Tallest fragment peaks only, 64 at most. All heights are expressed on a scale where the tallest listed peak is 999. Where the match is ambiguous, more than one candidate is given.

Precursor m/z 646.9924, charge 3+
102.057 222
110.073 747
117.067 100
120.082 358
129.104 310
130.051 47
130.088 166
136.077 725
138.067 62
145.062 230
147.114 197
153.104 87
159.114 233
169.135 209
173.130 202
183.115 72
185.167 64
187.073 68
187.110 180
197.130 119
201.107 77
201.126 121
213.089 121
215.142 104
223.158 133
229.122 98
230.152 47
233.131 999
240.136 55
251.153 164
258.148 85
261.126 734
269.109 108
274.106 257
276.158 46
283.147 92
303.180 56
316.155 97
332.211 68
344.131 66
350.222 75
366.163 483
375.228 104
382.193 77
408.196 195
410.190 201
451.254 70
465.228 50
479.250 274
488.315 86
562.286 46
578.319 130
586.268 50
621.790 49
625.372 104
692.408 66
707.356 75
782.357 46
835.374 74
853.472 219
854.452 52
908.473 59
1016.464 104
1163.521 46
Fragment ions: none made
Match: unassigned

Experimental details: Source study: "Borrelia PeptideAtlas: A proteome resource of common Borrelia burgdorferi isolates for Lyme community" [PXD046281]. Sample origin: Borreliella burgdorferi. The sample: strain: B31; time: stationary phase; method: Q Exactive.